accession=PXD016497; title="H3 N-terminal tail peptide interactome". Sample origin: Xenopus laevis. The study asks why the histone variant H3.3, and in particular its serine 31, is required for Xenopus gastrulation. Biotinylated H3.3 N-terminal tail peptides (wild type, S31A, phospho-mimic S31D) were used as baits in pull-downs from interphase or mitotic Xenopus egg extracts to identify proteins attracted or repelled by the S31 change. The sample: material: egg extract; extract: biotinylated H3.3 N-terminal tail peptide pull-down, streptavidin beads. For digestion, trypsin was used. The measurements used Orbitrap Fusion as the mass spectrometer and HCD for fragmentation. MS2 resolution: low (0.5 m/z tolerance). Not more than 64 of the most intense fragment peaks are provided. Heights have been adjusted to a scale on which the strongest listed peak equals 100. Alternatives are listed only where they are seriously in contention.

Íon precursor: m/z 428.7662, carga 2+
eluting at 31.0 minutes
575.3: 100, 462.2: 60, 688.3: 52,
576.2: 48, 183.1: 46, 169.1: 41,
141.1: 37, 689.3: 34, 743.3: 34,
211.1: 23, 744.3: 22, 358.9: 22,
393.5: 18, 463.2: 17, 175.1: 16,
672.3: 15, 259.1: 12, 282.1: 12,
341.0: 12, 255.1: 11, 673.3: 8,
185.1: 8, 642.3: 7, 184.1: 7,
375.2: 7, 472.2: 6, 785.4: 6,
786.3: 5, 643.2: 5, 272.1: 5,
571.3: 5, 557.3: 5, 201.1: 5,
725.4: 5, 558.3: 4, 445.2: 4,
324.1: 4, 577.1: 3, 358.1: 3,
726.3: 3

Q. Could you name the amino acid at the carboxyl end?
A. R = arginine.

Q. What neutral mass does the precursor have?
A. 855.518 Da, obtained as 2 × (m/z − 1.00728).

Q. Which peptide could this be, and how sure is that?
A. APIISVTR - 0.99

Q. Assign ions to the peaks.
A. y1 (175.1), y3 (375.2), y4 (462.2), y5 (575.3), y6 (688.3), y7 (785.4), y7^2 (393.5), b2 (169.1), b3 (282.1), y2-NH3 (259.1), y3-NH3 (358.1), y4-NH3 (445.2), y5-H2O (557.3), a2 (141.1), y4+i (463.2), y5+i (576.2)